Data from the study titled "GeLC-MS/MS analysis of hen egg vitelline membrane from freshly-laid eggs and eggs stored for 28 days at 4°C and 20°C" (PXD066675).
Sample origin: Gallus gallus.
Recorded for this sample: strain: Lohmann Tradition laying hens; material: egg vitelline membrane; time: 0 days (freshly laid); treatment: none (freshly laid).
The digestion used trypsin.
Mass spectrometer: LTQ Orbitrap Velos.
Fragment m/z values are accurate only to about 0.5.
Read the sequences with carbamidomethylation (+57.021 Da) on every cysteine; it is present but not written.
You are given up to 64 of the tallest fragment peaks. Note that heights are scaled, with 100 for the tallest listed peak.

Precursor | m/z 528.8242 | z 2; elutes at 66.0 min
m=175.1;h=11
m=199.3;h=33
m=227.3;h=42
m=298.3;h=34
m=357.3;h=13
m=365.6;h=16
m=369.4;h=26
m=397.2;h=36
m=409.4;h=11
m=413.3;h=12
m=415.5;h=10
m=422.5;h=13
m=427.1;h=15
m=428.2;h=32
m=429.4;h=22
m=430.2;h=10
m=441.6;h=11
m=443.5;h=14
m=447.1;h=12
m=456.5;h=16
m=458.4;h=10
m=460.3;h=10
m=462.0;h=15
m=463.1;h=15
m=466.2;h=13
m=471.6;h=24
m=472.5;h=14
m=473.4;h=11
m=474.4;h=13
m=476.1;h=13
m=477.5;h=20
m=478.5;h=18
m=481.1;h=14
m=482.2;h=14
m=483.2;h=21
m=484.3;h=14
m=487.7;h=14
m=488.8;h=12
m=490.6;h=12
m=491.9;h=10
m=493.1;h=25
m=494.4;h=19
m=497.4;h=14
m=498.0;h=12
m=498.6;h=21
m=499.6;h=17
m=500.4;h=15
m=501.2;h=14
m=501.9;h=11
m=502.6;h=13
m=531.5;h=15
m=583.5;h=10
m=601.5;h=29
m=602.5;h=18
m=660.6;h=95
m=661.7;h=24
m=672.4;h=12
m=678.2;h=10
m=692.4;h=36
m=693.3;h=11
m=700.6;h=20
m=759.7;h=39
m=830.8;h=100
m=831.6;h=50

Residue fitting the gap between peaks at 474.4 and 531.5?
Here the gap is 57.1, a match for glycine (G) with its residue mass of 57.0.

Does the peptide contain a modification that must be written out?
No, there is none to report.

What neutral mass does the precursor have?
Using (m/z − 1.00728) × 2, the mass is 1055.634 Da.

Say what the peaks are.
y4 = 474.4 | y5 +G = 531.5 | y6 +E = 660.6 | y7 +V = 759.7 | y8 +A = 830.8 | b2 +LL = 227.3 | b3 +A = 298.3 | b4 +V = 397.2 | b6 +EG = 583.5 | a2 = 199.3 | y3-H2O or a4 = 369.4 | y6 13C = 661.7 | y8 13C = 831.6

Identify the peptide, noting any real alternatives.
LLAVEGSVLR (confidence 98%)

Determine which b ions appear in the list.
b2, b3, b4 and b6.

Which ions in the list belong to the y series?
y4, y5, y6, y7 and y8.